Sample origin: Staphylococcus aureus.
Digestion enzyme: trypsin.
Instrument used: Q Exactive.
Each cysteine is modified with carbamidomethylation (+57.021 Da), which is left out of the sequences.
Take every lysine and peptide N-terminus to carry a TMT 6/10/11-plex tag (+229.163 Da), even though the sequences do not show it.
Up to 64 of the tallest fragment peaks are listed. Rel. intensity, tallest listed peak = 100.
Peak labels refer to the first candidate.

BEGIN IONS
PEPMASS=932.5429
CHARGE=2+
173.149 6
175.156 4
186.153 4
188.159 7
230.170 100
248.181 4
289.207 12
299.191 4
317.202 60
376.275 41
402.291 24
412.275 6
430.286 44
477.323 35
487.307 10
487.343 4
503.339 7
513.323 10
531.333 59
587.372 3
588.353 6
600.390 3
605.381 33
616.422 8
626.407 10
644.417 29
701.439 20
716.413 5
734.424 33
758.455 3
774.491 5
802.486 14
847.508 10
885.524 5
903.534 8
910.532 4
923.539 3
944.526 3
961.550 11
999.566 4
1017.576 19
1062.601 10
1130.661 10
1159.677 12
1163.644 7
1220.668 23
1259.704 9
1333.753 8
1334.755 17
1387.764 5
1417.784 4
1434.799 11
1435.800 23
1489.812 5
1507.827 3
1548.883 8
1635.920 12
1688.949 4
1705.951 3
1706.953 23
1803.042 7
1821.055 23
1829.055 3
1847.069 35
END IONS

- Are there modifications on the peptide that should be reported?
  None to report.

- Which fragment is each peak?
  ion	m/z
whole tag	230.170
a1	289.207
b1	317.202
y1	376.275
a2	402.291
b2-H2O	412.275
b2	430.286
y2	477.323
a3	503.339
b3-H2O	513.323
b3	531.333
y3-H2O	587.372
y3-NH3	588.353
y3	605.381
a4	616.422
b4-H2O	626.407
b4	644.417
b5	701.439
y4-H2O	716.413
y4	734.424
a6	774.491
b6	802.486
y5	847.508
b7-H2O	885.524
b7	903.534
precursor-H2O²⁺	923.539
y6-NH3	944.526
y6	961.550
b8-H2O	999.566
b8	1017.576
y7	1062.601
b9	1130.661
y8	1163.644
y9	1220.668
b10	1259.704
y10	1333.753
b11	1387.764
y11-NH3	1417.784
y11	1434.799

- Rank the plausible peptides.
  SITLGTTNIEQTK, probability 99%

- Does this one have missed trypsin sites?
  No, none.

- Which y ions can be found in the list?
  y1, y2, y3, y4, y5, y6, y7, y8, y9, y10 and y11.

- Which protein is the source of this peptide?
  Lactoylglutathione lyase (AS572_00660, A0AAP7YWL3), residues 6 to 18; it is shared, with other genes numbering 13.